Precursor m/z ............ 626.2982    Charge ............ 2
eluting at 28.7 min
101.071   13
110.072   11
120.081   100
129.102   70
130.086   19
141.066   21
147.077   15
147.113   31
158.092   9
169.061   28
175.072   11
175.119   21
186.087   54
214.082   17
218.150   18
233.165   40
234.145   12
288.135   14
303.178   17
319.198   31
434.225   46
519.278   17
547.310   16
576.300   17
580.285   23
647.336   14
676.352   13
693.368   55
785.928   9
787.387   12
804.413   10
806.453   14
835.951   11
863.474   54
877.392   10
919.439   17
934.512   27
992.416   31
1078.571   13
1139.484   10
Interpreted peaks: 147.113 y1, 218.150 y2, 319.198 y3, 434.225 y4, 547.310 y5, 676.352 y6, 804.413 y7, 919.439 y8, 186.087 b2, 129.102 y1-H2O, 130.086 y1-NH3, 787.387 y7-NH3, 169.061 b2-NH3, 158.092 a2, 101.071 immonium Q, 120.081 immonium F
Sequence: ANFDQEIN(deam)TAK (99%)
Molecular formula: C53H82N14O21
Error: +3.2 ppm
Protein: Flotillin-2 (Flo2, O61492)
Residues: 237-247
Species: Drosophila melanogaster
Order not shown by the fragments: A1-N2

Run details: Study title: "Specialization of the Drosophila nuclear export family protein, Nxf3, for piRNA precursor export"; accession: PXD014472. Organism of origin: Drosophila melanogaster. Sample conditions: strain: w1118; material: ovary; genotype: wild type (control); time: 3-5 days old; treatment: Nxf3 immunoprecipitation; extract: anti-Nxf3 immunoprecipitate, on-bead trypsin digest. The digest was prepared with trypsin. Instrument and fragmentation method: Q Exactive HF, HCD.